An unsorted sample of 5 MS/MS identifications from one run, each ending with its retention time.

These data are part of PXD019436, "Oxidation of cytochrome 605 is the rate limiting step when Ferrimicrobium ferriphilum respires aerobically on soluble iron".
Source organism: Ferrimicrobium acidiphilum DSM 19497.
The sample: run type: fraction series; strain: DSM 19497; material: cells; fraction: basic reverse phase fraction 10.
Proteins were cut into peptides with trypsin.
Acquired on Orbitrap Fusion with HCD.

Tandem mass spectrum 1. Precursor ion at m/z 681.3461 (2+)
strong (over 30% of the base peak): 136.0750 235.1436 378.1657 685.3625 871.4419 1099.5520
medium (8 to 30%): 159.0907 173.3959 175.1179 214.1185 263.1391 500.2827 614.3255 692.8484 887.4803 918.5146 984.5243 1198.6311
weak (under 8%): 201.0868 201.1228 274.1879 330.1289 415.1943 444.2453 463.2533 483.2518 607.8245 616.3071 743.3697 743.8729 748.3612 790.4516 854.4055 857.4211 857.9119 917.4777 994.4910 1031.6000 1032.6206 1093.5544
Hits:
1. YVDLWANPEVR - confident, 99%
Identified fragments: y1 +R 175.12, y2 +V 274.19, y4 +PE 500.28, y5 +N 614.33, y6 +A 685.36, y7 +W 871.44, y8 +L 984.52, y9 +D 1099.55, y10 +V 1198.63, b2 +YV 263.14, b3 +D 378.17, b6 +LWA 748.36, y4-NH3 483.25, a2 235.14, internal-DLW 415.19, Y immonium 136.08, W immonium 159.09
Another precursor seems to contribute: AEELGANAVIAFR [z=2] - b2 201.09, b3 330.13, y7 790.45, y9 918.51, y10 1031.60
tR = 34.0 min

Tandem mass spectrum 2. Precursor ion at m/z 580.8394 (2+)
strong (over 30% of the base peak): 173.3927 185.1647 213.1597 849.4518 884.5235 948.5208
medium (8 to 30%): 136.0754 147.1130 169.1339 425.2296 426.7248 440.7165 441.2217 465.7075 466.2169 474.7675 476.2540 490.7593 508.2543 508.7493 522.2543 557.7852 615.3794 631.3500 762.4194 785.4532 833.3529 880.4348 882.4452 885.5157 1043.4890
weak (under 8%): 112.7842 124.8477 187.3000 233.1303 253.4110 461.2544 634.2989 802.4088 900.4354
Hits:
1. IVVSM(+15.99)ANALVK - confident, 99%
Identified fragments: y1 +K 147.11, y6 615.38, y7 +M(+15.99) 762.42, y8 +S 849.45, y8++ 425.23, y9 +V 948.52, y9++ 474.77, b2 +IV 213.16, b8 802.41, y8-CH4SO 785.45, y9-CH4SO 884.52, a2 185.16
tR = 25.8 min

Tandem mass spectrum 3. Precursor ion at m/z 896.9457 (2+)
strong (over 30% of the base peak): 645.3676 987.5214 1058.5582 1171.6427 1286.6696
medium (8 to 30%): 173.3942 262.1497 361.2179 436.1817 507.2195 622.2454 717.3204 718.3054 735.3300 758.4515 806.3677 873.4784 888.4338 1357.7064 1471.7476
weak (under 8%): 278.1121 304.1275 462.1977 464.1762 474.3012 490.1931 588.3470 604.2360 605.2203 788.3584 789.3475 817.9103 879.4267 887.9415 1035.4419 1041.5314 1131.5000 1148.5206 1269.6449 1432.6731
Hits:
1. ASYNADLANDLGNLVSR - confident, 99%
Identified fragments: y2 +SR 262.15, y3 +V 361.22, y4 +L 474.30, y5 +N 588.35, y6 +G 645.37, y7 +L 758.45, y8 +D 873.48, y9 +N 987.52, y10 +A 1058.56, y11 +L 1171.64, y12 +D 1286.67, y13 +A 1357.71, y14 +N 1471.75, y15++ +Y 817.91, b4 436.18, b5 +A 507.22, b6 +D 622.25, b7 +L 735.33, b8 +A 806.37, b10 +ND 1035.44, b11 +L 1148.52, b14 +GNL 1432.67, y10-NH3 1041.53, y12-NH3 1269.64, b3-H2O 304.13, b5-NH3 490.19, b6-H2O 604.24, b6-NH3 605.22, b7-H2O 717.32, b7-NH3 718.31, b8-H2O 788.36, b8-NH3 789.35, b11-NH3 1131.50, p-H2O++ 887.94, p-NH3++ 888.43, internal-YN 278.11, internal-YNAD 464.18
tR = 37.6 min

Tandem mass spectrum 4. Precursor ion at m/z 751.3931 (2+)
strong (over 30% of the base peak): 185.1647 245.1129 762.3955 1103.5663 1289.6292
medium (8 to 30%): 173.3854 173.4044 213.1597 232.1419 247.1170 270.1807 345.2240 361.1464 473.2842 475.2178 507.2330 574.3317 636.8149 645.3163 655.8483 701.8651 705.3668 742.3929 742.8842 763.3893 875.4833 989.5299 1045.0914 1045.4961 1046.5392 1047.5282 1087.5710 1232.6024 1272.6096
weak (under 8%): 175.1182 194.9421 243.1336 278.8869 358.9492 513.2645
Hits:
1. VIGEGGNLGMTQLGR - confident, 99%
Identified fragments: y1 +R 175.12, y2 +G 232.14, y3 +L 345.22, y4 +Q 473.28, y5 +T 574.33, y6 +M 705.37, y7 +G 762.40, y8 +L 875.48, y9 +N 989.53, y10 +G 1046.54, y11 +G 1103.57, y12 +E 1232.60, y13 +G 1289.63, y13++ 645.32, y14++ +I 701.87, b2 +VI 213.16, b3 +G 270.18, b6 +EGG 513.26, y13-NH3 1272.61, y13-NH3++ 636.81, a2 185.16, p-H2O++ 742.39, p-NH3++ 742.88
tR = 29.9 min

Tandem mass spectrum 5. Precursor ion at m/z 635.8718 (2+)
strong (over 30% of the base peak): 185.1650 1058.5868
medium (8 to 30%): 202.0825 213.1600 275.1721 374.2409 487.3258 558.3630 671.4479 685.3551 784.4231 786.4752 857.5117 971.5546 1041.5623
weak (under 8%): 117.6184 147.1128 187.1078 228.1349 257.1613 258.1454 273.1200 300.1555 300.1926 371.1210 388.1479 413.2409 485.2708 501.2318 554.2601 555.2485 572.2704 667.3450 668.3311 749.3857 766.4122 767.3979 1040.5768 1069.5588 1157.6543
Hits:
1. LVSNADLALVQK - confident, 99%
Identified fragments: y1 +K 147.11, y2 +Q 275.17, y3 +V 374.24, y4 +L 487.33, y5 +A 558.36, y6 +L 671.45, y7 +D 786.48, y8 +A 857.51, y9 +N 971.55, y10 +S 1058.59, y11 +V 1157.65, b2 +LV 213.16, b3 +S 300.19, b5 +NA 485.27, b8 +DLA 784.42, y2-H2O 257.16, y2-NH3 258.15, y10-H2O 1040.58, y10-NH3 1041.56, b8-H2O 766.41, b8-NH3 767.40, a2 185.17, internal-VS 187.11, internal-SN 202.08, internal-VQ 228.13, internal-SNA 273.12, internal-ADL 300.16, internal-SNAD 388.15, internal-DLAL 413.24
tR = 28.5 min